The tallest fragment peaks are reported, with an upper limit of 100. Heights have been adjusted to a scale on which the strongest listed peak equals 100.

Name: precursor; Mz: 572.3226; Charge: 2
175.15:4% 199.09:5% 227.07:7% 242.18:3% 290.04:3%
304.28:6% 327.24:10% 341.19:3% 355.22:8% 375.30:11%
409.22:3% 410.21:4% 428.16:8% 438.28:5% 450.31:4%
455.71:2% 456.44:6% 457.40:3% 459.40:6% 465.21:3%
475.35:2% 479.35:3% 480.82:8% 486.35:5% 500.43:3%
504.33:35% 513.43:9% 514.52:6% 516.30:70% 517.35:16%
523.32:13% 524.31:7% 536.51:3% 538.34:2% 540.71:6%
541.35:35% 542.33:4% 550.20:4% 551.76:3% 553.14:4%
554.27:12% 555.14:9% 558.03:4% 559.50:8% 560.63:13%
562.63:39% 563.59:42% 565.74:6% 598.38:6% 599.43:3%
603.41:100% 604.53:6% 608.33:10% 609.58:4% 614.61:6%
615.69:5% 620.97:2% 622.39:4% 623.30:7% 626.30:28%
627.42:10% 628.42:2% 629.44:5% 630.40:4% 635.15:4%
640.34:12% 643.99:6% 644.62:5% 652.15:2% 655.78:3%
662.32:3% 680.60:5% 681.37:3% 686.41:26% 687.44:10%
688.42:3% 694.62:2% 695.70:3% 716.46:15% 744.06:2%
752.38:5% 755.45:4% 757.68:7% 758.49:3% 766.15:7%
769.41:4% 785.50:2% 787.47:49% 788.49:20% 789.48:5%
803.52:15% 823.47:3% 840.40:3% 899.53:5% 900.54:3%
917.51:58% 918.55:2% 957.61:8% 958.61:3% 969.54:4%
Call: LLNSLVEAER
ID confidence: secure, 99%
Competing matches: -
Molecular formula: C49H86N14O17 | Precursor mass error: +1.0 ppm | Matched intensity: 38% | Bond coverage: 8 of 9 | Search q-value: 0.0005 | Observed mass: 1142.631 Da
Assignments:
175.15	y1
304.28	y2
341.19	b3
375.30	y3
504.33	y4
513.43	a5
523.32	b5-H2O
541.35	b5
542.33	b5 M+1
563.59	precursor-H2O^2
603.41	y5
604.53	y5 M+1
640.34	b6
716.46	y6
785.50	y7-H2O
803.52	y7
899.53	y8-H2O
917.51	y8
918.55	y8 M+1
969.54	b9

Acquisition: The sample was sourced from Magallana gigas. Conditions of this sample: material: gill mitochondria. The proteins were cleaved with trypsin. Fragmentation technique: CID. MS2 resolution: low (0.5 m/z tolerance).